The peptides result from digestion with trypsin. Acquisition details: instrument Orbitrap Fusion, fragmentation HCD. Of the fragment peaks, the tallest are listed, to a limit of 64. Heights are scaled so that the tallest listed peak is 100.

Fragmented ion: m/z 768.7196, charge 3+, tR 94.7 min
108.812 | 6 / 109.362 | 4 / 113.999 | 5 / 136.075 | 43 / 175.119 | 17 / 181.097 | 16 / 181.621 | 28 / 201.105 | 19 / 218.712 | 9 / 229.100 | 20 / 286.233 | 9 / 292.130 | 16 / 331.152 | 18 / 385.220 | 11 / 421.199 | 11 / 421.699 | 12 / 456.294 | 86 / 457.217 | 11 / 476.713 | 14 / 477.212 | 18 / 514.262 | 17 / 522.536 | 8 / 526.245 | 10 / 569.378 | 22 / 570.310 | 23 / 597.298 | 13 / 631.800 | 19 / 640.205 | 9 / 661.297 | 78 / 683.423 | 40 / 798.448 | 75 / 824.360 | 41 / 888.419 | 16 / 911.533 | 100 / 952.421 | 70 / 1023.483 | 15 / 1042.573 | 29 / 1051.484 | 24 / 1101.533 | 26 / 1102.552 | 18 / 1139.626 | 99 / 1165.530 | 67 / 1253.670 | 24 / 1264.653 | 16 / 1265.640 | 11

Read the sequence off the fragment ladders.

The precursor, m/z 768.7196 with charge state 3+, has neutral mass 2303.137 Da.

y ions in order from the C-terminus, measured from water plus a proton (19.018):
y1 175.119: +156.101 = R
y ion 456.294: +281.175 = a gap (residues unknown)
y ion 569.378: +113.084 = L/I
y ion 683.423: +114.045 = N
y ion 798.448: +115.025 = D
y ion 911.533: +113.085 = L/I
y ion 1042.573: +131.040 = M
y ion 1139.626: +97.053 = P
y ion 1253.670: +114.044 = N
Gap from the last y ion to MH+: 1050.47 = a gap (residues unknown)

The b-ion series, read from the N-terminus, with a start of 1.007 (one proton):
b ion 385.220: +384.213 = a gap (residues unknown)
b ion 514.262: +129.042 = E
b ion 661.297: +147.035 = M(+15.99)
b ion 824.360: +163.063 = Y
b ion 952.421: +128.061 = Q
b ion 1051.484: +99.063 = V
b ion 1165.530: +114.046 = N

Result: (384.213 Da)EM(ox)YQVNPMLDNL(281.175 Da)R, incomplete where a mass is shown. Read L as L or I.

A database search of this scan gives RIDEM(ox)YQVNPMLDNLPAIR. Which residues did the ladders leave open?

384.213: RID, 384.212 by calculation
281.175: PAI, 281.174 by calculation
The peptide's calculated mass is 2303.140 Da.

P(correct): 0.99
Fragment assignments: imm(Y) (136.075) | y1 (175.119) | int PM-CO (201.105) | int PM (229.100) | int YQ (292.130) | b5++ (331.152) | b3 (385.220) | y4 (456.294) | b7++ (476.713) | b4 (514.262) | b8++ (526.245) | y5 (569.378) | y10++ (570.310) | b5-CH4SO (597.298) | b10++ (631.800) | b5 (661.297) | y6 (683.423) | y7 (798.448) | b6 (824.360) | b7-CH4SO (888.419) | y8 (911.533) | b7 (952.421) | y9 (1042.573) | b8 (1051.484) | b9-CH4SO (1101.533) | y10 (1139.626) | b9 (1165.530) | y11 (1253.670)